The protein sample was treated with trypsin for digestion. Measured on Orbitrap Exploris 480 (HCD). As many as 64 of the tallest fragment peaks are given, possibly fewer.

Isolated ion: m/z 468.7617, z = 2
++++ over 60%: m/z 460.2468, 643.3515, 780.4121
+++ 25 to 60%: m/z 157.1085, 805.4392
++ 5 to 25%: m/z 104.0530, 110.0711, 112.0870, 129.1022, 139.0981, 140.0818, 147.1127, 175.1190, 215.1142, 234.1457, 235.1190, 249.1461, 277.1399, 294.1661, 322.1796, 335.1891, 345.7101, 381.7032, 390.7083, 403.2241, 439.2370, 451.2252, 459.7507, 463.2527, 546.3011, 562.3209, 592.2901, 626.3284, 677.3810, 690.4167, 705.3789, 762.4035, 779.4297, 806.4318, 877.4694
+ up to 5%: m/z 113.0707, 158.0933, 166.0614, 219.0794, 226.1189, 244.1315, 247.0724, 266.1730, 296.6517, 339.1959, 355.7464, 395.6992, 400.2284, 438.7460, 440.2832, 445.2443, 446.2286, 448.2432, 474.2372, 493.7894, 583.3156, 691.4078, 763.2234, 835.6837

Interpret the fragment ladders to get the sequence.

Precursor at m/z 468.7617 and 2+, hence neutral mass 935.509 Da.

y series, C-terminal end first, starting from the mass of water plus a proton (19.018):
y1 175.1190: +156.1012 = R
y? 546.3011: +371.1821 = an open gap
y? 643.3515: +97.0504 = P
y? 780.4121: +137.0606 = H
Difference between MH+ and the last y ion: 156.10 = R

b series, read from the N-terminus, beginning at a proton (1.007):
b2 294.1661: +293.1588 = possibly H + R
b4 448.2432: +154.0771 = possibly G + P
b6 592.2901: +144.0469 = possibly G + S
b7 705.3789: +113.0888 = L/I
b8 762.4035: +57.0246 = G
Gap from the last b ion to MH+ - H2O: 156.10 = R

b 448.2432 plus y 546.3011 differs from the neutral mass plus two protons by 57.02 = G

These singly charged ions give only part of the sequence: RHPG[gap 144.0469]LGR. Each L may be isoleucine.

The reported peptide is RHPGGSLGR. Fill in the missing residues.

144.0469: GS, 144.053 by calculation
Total: 935.505 Da calculated, 935.509 Da from the precursor.

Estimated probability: 99%
Identified fragments: y1 (175.12), y6 (546.30), y7 (643.35), y7++ (322.18), y8 (780.41), y8++ (390.71), b2 (294.17), b4 (448.24), b6 (592.29), b6++ (296.65), b7 (705.38), b8 (762.40), b8++ (381.70), y1-H2O (157.11), y1-NH3 (158.09), y2-NH3 (215.11), y7-NH3 (626.33), b2-NH3 (277.14), b5-H2O++ (244.13), a2 (266.17), a7 (677.38), p-H2O++ (459.75), p-NH3++ (460.25), internal HP (235.12), imm. H (110.07), imm. R-NH3 (112.09)
Likely also present: MDKVQTSK/2 at m/z 468.74, with y1 (147.11), y2 (234.15), b2 (247.07), y4 (463.25), b4 (474.24), y5 (562.32), y6 (690.42), y7 (805.44)